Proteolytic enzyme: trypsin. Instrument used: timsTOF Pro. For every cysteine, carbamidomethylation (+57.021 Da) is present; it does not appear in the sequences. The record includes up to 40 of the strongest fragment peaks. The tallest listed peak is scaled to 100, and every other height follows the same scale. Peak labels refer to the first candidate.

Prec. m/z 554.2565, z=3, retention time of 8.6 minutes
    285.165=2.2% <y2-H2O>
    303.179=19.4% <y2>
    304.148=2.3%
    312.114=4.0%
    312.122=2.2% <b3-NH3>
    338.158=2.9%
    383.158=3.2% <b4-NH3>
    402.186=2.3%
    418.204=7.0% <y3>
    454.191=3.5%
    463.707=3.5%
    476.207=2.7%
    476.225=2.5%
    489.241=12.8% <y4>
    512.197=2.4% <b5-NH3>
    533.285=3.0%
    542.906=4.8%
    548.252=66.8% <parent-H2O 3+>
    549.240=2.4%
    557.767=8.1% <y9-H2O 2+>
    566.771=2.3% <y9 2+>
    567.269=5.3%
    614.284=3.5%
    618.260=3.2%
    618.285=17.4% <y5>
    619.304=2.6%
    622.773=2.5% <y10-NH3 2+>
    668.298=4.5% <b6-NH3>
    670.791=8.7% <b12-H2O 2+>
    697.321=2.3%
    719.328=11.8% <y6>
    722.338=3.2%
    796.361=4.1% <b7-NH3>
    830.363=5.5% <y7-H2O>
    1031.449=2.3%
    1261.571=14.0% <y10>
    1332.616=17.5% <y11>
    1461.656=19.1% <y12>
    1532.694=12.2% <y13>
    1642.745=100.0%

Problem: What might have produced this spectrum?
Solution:
1. QAEAERQETEADQR (prob. 0.99)

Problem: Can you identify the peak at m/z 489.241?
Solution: The peak at m/z 489.241 belongs to y4, i.e. the last 4 residues (ADQR), charge 1+.

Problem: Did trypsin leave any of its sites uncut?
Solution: The peptide has 1, after R6.

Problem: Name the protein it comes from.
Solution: HerA helicase-related ATPase (CCNA_00088, A0A0H3C2P9), residues 434 to 447.